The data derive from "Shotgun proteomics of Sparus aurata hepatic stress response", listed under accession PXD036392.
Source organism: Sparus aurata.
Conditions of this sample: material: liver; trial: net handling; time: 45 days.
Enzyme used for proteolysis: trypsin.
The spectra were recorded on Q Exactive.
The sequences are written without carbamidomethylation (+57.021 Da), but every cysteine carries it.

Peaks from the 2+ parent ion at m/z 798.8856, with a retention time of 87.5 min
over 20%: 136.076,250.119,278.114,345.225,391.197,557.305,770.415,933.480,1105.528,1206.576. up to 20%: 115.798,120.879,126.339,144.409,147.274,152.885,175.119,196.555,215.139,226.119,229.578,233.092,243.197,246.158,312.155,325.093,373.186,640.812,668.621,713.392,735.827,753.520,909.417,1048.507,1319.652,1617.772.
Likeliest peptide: NYLTGDYGGVPDVAR
Conf.: secure
Also possible: none close
Mods: none
Formula: C70H105N19O24
Theoretical neutral mass: 1595.7580 Da
Precursor mass error: -0.8 ppm
Intensity explained: 81%
Stretches of unproven order: N1-Y2, G9-V10, P11-D12
Marked peaks: 136.076: immonium Y, 175.119: y1, 215.139: LT internal, 246.158: y2, 250.119: a2, 278.114: b2, 312.155: VPD internal, 345.225: y3, 373.186: b3-H2O, 391.197: b3, 557.305: y5, 713.392: y7, 770.415: y8, 933.480: y9, 1048.507: y10, 1105.528: y11, 1206.576: y12, 1319.652: y13